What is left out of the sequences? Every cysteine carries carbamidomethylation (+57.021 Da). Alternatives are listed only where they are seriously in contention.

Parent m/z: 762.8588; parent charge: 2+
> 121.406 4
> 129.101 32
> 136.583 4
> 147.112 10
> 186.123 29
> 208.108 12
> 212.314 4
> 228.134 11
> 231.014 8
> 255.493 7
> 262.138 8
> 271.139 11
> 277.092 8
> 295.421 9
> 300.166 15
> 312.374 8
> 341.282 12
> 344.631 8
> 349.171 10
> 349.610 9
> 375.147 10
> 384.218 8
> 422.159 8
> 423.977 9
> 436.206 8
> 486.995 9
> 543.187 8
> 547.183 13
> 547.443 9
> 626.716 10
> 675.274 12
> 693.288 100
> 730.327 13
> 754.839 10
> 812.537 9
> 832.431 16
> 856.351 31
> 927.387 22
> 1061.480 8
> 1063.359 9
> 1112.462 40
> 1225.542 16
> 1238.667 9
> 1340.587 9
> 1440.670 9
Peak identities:
147.112 y1
262.138 y2
349.171 y3
436.206 y4
693.288 y6
856.351 y7
927.387 y8
1112.462 y10
1225.542 y11
186.123 b2
300.166 b3
832.431 b8
129.101 y1-H2O
675.274 y6-H2O
228.134 internal NL
547.183 internal PCSSD
Peptide matches:
- GKNLGQAYPCSSDK 99%
Formula: C63H101N19O23S | Cleavages seen: 10 of 13 | Stretches of unproven order: G1-K2, G5-Q6, P9-C10

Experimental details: Recorded for this sample: run type: standard. Fragment ions were generated by HCD. Sample: chemically synthesised peptides.